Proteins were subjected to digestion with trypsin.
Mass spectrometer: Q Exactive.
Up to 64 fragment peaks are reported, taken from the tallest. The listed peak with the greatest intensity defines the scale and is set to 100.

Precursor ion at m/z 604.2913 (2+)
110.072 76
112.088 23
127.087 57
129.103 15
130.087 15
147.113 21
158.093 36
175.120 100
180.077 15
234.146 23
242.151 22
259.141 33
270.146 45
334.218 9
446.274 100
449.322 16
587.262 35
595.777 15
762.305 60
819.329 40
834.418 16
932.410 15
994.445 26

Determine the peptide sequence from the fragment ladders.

The 2+ precursor ion, m/z 604.2913, has neutral mass 1206.568 Da.

The y ions, taken from the C-terminus, build up from water plus a proton (19.018):
y1 175.120: +156.102 = R
y? 446.274: +271.154 = a gap, not read here
y? 834.418: +388.144 = a gap, not read here
y? 994.445: +160.027 = C(+57.02)
Difference between MH+ and the last y ion: 213.13 = R with the terminal +57.02

The b series is read from the N-terminus and starts from a proton (1.007):
b? 762.305: +761.298 = a gap, not read here
b? 819.329: +57.024 = G
b? 932.410: +113.081 = L/I
Step from the last b ion to MH+ less water: 257.15 = a gap that may be E + K, or R + T (this step gives no order)

Given the precursor mass, the b ion at 932.410 and the y ion at 175.120 break bonds that are 101.05 apart: T

Putting the steps together: [Carbamidomethyl]-RC[Carbamidomethyl][388.144]GLTR. This is not a full sequence. Leu and Ile weigh the same, so both are written L.

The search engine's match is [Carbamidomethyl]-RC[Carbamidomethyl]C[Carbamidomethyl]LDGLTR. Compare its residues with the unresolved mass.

Gap 388.144 -> C[Carbamidomethyl]LD (388.142)
Calculated mass 1206.560 Da; observed 1206.568 Da.

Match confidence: high
Fragment annotation:
- R-NH3 immonium, 112.09
- y1-NH3, 158.09
- y1, 175.12
- y2-NH3, 259.14
- y4, 446.27
- precursor-NH3++, 595.78
- b5, 762.31
- b6, 819.33
- y7, 834.42
- b7, 932.41
- y8, 994.45